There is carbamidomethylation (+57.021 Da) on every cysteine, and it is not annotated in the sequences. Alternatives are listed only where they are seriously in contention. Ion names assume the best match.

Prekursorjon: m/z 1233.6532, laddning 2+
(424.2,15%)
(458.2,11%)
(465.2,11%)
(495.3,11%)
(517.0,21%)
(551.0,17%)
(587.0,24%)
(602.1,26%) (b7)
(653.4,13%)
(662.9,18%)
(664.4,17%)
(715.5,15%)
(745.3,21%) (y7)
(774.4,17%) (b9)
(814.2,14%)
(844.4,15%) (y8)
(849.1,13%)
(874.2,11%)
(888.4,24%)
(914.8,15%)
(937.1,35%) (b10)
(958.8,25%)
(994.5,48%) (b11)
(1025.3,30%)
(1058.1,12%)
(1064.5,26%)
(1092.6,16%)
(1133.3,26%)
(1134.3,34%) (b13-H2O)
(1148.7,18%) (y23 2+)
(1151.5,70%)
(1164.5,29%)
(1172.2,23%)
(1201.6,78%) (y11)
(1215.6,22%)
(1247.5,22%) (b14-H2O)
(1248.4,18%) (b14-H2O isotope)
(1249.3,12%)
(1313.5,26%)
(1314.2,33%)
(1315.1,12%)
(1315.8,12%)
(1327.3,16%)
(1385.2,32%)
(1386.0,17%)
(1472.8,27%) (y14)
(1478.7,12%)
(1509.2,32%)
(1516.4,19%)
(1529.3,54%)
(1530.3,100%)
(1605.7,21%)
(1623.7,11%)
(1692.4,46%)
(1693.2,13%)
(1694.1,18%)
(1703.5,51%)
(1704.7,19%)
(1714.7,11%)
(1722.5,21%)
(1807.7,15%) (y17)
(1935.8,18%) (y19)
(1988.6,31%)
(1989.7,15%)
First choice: AVSDASAGDYGSAIE(+14.02)TLVTAISLIK [85%]
Explained intensity: 25% | Protein match: Cleavage and polyadenylation specificity factor subunit 6 (CPSF6, Q16630)

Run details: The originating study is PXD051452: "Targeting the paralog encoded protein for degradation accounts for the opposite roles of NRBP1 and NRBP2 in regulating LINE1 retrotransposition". The biological material was derived from Homo sapiens. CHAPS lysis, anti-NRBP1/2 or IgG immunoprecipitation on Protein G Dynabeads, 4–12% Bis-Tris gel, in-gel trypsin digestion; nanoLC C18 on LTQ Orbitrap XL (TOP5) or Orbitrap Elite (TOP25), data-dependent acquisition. Sample details: strain: MCF-7; material: cells; extract: immunoprecipitate, in-gel trypsin digest. The enzyme used for digestion was trypsin. Expect fragment mass errors of up to 0.5 m/z.